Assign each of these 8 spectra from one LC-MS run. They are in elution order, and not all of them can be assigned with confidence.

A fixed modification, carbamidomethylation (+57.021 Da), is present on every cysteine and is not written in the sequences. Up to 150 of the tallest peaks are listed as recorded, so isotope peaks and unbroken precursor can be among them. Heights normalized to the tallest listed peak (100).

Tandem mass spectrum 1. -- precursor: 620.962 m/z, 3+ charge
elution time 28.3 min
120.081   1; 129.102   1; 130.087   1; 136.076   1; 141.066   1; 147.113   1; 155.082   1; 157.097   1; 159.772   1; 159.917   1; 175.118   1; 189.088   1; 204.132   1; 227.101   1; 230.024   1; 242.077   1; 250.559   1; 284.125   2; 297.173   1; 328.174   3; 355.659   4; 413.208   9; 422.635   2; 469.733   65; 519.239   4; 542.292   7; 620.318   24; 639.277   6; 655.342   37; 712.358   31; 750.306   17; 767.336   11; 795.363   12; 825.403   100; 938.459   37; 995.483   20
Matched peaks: 129.10 -> a2 | 130.09 -> y1-NH3 | 147.11 -> y1 | 155.08 -> int. GP | 157.10 -> b2 | 204.13 -> y2 | 227.10 -> int. P[Oxidation]P[Oxidation] | 284.13 -> int. GP[Oxidation]P[Oxidation] | 328.17 -> y7 2+ | 413.21 -> y9 2+ | 469.73 -> y10 2+ | 542.29 -> y6 | 655.34 -> y7 | 712.36 -> y8 | 795.36 -> b9 | 825.40 -> y9 | 938.46 -> y10 | 995.48 -> y11
Proposed sequence: VGP[Oxidation]P[Oxidation]GPSGNAGP[Oxidation]P[Oxidation]GP[Oxidation]P[Oxidation]GPAGK
How sure: doubtful, 15%
Other contenders: VGPP[Oxidation]GP[Oxidation]SGNAGP[Oxidation]P[Oxidation]GP[Oxidation]P[Oxidation]GPAGK - doubtful, 15%; anything else - leaning, 70%
The site of the modification is ambiguous.
Neutral mass: 1859.864 Da

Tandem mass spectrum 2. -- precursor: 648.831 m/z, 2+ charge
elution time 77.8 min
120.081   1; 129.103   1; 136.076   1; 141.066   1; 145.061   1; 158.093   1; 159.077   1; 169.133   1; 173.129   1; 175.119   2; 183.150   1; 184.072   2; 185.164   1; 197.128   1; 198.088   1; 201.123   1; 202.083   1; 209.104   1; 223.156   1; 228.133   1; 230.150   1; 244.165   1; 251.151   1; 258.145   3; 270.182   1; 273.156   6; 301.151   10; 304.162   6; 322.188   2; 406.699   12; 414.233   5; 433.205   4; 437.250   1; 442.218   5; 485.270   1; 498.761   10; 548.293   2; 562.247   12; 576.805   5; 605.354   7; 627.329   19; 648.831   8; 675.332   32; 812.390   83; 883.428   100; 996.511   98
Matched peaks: 145.06 -> b1 | 158.09 -> y1-NH3 | 175.12 -> y1 | 184.07 -> b2-H2O | 202.08 -> b2 | 209.10 -> int. AH | 223.16 -> int. HL-CO | 251.15 -> int. HL | 270.18 -> int. GVL | 273.16 -> a3 | 301.15 -> b3 | 304.16 -> y2 | 322.19 -> int. LAH | 406.70 -> y6 2+ | 414.23 -> b4 | 433.21 -> y3 | 442.22 -> y7 2+ | 485.27 -> b5 | 498.76 -> y8 2+ | 548.29 -> y9 2+ | 562.25 -> y4 | 576.81 -> y10 2+ | 648.83 -> prec 2+ | 675.33 -> y5 | 812.39 -> y6 | 883.43 -> y7 | 996.51 -> y8
Proposed sequence: [Carbamyl]-TGVLAHLEEER
How sure: fairly confident, 90%
Elemental formula: C54H89N17O20 | Intensity explained: 92% | Bond coverage: 10 of 10 | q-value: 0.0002 | Protein match: Myosin-11 (MYH11, P35749) | Neutral mass: 1295.647 Da

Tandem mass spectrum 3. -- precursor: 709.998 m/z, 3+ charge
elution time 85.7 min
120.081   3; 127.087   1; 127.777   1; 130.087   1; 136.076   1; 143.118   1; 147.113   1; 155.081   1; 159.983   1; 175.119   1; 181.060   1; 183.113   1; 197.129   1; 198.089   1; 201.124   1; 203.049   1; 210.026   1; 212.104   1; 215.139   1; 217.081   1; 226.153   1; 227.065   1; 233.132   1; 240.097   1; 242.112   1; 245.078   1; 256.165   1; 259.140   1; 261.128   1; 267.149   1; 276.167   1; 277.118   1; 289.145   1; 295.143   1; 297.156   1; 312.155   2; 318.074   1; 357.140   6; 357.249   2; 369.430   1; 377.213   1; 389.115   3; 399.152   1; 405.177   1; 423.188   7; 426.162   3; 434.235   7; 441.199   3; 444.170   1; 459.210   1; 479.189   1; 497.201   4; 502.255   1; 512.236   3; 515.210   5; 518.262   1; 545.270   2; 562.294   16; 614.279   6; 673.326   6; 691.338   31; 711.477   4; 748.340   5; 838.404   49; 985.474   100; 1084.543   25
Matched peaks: 120.08 -> immonium F | 127.09 -> int. PG-CO | 155.08 -> int. PG | 175.12 -> y1 | 197.13 -> int. LT-H2O | 215.14 -> int. LT | 217.08 -> a2 | 227.07 -> b2-H2O | 242.11 -> int. PGS | 245.08 -> b2 | 259.14 -> y2-NH3 | 267.15 -> int. FF-CO | 276.17 -> y2 | 277.12 -> int. FE | 295.14 -> int. FF | 357.14 -> int. PGSD | 377.21 -> y3 | 405.18 -> int. FEQ | 434.24 -> y4 | 441.20 -> b4-H2O | 444.17 -> int. PGSDS | 459.21 -> b4 | 512.24 -> b5-H2O | 515.21 -> int. PGSDSA | 545.27 -> y5-NH3 | 562.29 -> y5 | 673.33 -> y6-H2O | 691.34 -> y6 | 838.40 -> y7 | 985.47 -> y8 | 1084.54 -> y9
Proposed sequence: EN[Deamidated]LTAPGSDSAVFFEQGTTR
How sure: fairly confident, 90%
Elemental formula: C91H138N24O35 | Intensity explained: 85% | Bond coverage: 11 of 19 | Protein match: Ceruloplasmin (CP, P00450) | Neutral mass: 2126.972 Da

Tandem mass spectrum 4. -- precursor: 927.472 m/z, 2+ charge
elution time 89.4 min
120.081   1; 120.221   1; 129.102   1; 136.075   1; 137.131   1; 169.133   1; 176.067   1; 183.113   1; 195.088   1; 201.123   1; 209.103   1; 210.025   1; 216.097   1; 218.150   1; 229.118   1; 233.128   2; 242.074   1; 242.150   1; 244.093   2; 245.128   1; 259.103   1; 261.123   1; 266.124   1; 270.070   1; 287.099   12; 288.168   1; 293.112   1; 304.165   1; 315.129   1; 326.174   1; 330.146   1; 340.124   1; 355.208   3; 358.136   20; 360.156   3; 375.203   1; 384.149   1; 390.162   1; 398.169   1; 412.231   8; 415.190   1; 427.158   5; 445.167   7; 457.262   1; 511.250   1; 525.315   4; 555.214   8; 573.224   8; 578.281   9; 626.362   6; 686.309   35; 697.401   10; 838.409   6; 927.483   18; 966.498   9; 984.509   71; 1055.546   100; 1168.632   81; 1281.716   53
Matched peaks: 129.10 -> y1-H2O | 195.09 -> int. GH | 201.12 -> y2-NH3 | 209.10 -> int. HA | 216.10 -> int. SQ | 218.15 -> y2 | 242.15 -> int. QL | 259.10 -> a2 | 266.12 -> int. GHA | 270.07 -> b2-NH3 | 287.10 -> b2 | 340.12 -> b3-H2O | 355.21 -> y3 | 358.14 -> b3 | 412.23 -> y4 | 427.16 -> b4-H2O | 445.17 -> b4 | 525.32 -> y5 | 555.21 -> b5-H2O | 573.22 -> b5 | 626.36 -> y6 | 686.31 -> b6 | 697.40 -> y7 | 966.50 -> y10-H2O | 984.51 -> y10 | 1055.55 -> y11 | 1168.63 -> y12 | 1281.72 -> y13
Proposed sequence: [Carbamyl]-DQASQLLAGTEATLGHAK
How sure: fairly confident, 90%
Elemental formula: C77H128N24O29 | Intensity explained: 89% | Bond coverage: 13 of 17 | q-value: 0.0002 | Protein match: Laminin subunit alpha-5 (LAMA5, O15230) | Neutral mass: 1852.929 Da

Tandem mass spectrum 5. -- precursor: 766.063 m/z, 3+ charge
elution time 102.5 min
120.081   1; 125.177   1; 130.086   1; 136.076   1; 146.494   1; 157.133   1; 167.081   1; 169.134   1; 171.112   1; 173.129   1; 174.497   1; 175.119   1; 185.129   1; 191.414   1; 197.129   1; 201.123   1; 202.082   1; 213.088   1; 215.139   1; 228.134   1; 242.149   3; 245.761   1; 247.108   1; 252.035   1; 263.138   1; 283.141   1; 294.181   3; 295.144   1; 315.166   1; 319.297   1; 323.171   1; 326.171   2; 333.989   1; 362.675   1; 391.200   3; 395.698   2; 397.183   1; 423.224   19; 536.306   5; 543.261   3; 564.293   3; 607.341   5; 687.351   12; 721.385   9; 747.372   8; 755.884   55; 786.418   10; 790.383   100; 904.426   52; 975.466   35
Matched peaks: 120.08 -> immonium F | 157.13 -> int. LA-CO | 169.13 -> int. VP-CO | 171.11 -> b2 | 175.12 -> y1 | 185.13 -> int. LA | 197.13 -> int. VP | 202.08 -> int. SN | 228.13 -> int. NL | 242.15 -> b3 | 283.14 -> int. ANP | 294.18 -> int. VPP | 315.17 -> int. SNL | 326.17 -> int. PVE | 395.70 -> y6 2+ | 423.22 -> int. PPVE | 536.31 -> int. PPVEL | 564.29 -> y4 | 607.34 -> int. PPVELA | 687.35 -> b7 | 747.37 -> y13-NH3 2+ | 755.88 -> y13 2+ | 786.42 -> b8 | 790.38 -> y6 | 904.43 -> y7 | 975.47 -> y8
Proposed sequence: VAAMSNLVPPVELANPENQFR
How sure: fairly confident, 90%
Elemental formula: C101H162N28O31S | Intensity explained: 92% | Bond coverage: 9 of 20 | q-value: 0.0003 | Protein match: Guanine nucleotide-binding protein G(s) subunit alpha isoforms short (GNAS, P63092) | Neutral mass: 2295.167 Da

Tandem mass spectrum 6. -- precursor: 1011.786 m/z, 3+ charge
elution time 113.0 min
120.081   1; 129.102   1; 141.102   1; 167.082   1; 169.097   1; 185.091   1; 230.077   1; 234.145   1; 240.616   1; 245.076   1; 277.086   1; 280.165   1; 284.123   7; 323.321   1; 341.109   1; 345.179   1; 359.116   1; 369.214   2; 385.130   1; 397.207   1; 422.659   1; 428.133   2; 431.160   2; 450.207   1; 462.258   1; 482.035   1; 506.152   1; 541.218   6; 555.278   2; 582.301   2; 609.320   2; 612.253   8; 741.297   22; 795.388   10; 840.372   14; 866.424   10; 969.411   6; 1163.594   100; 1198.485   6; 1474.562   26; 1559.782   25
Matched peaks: 120.08 -> immonium F | 129.10 -> y1-H2O | 141.10 -> int. PA-CO | 167.08 -> int. PS-H2O | 169.10 -> int. PA | 185.09 -> int. PS | 230.08 -> int. ND | 234.15 -> y2 | 245.08 -> int. DE | 277.09 -> int. EM[Oxidation] | 284.12 -> int. PAD | 341.11 -> int. END-H2O | 345.18 -> y3-H2O | 359.12 -> int. END | 369.21 -> int. PSLA | 397.21 -> int. PADL | 428.13 -> b3 | 431.16 -> int. M[Oxidation]PAD | 462.26 -> y4 | 506.15 -> int. NDEM[Oxidation] | 541.22 -> b4 | 555.28 -> int. PSLAAD | 582.30 -> y11 2+ | 609.32 -> y5 | 612.25 -> b5 | 741.30 -> b6 | 795.39 -> y7 | 840.37 -> b7 | 866.42 -> y8 | 969.41 -> b8 | 1163.59 -> y11 | 1198.49 -> b10 | 1474.56 -> b12 | 1559.78 -> y15
Proposed sequence: [Carbamyl]-SHCIAEVENDEM[Oxidation]PADLPSLAADFVESK
How sure: tentative, 40%
Other contenders: anything else - tentative, 60%
Neutral mass: 3032.336 Da

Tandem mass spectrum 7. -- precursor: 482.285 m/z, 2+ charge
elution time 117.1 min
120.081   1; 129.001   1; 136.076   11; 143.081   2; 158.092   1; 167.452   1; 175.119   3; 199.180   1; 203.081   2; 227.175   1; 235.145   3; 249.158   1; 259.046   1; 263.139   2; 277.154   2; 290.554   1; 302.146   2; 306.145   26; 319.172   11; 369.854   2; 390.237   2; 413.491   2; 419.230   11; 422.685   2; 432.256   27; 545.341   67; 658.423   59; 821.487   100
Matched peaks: 136.08 -> immonium Y | 143.08 -> b1 | 158.09 -> y1-NH3 | 175.12 -> y1 | 199.18 -> int. LL-CO | 227.18 -> int. LL | 249.16 -> int. YL-CO | 277.15 -> int. YL | 302.15 -> y3-NH3 | 306.15 -> b2 | 319.17 -> y3 | 390.24 -> int. YLL | 419.23 -> b3 | 432.26 -> y4 | 545.34 -> y5 | 658.42 -> y6 | 821.49 -> y7
Proposed sequence: [Carbamyl]-VYLLIGSR
How sure: fairly confident, 85%
Other contenders: anything else - doubtful, 15%
Elemental formula: C44H74N12O12 | Intensity explained: 95% | Bond coverage: 6 of 7 | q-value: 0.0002 | Protein match: Olfactomedin-like protein 1 (OLFML1, Q6UWY5) | Neutral mass: 962.555 Da

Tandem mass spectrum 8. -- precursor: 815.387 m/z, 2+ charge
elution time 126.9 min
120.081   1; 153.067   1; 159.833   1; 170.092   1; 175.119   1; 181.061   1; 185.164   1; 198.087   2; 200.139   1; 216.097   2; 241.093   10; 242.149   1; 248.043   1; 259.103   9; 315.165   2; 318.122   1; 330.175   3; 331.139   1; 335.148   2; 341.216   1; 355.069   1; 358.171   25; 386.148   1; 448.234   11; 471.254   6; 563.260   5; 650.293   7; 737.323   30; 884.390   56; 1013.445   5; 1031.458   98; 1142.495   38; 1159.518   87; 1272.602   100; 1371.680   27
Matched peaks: 120.08 -> immonium F | 175.12 -> y1 | 241.09 -> b2-H2O | 242.15 -> int. LQ | 259.10 -> b2 | 318.12 -> y2-NH3 | 330.18 -> a3 | 335.15 -> y2 | 341.22 -> int. QVL | 358.17 -> b3 | 448.23 -> y3 | 471.25 -> b4 | 563.26 -> y4 | 650.29 -> y5 | 737.32 -> y6 | 884.39 -> y7 | 1013.45 -> y8-H2O | 1031.46 -> y8 | 1142.50 -> y9-NH3 | 1159.52 -> y9 | 1272.60 -> y10 | 1371.68 -> y11
Proposed sequence: [Carbamyl]-SQVLQFFSSDICR
How sure: fairly confident, 85%
Other contenders: anything else - doubtful, 15%
Elemental formula: C70H108N20O23S | Intensity explained: 98% | Bond coverage: 11 of 12 | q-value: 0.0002 | Protein match: Platelet glycoprotein 4 (CD36, P16671) | Neutral mass: 1628.759 Da

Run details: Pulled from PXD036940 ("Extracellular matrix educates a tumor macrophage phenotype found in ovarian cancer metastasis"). This one is from Homo sapiens. The study asks whether the tumor extracellular matrix directly educates tumor-associated macrophage phenotypes in ovarian cancer omental metastasis. Patient metastatic tissues were decellularized, and their ECM composition was profiled by ECM-focused proteomics; these profiles were grouped into ECM composition groups and related to disease score and immune cell counts. Monocytes were then cultured on the decellularized tissues. Sample details: clinical group: ovarian cancer metastasis; extract: ECM enrichment, urea solubilization, trypsin digest. The digestion used trypsin. Run on Q Exactive.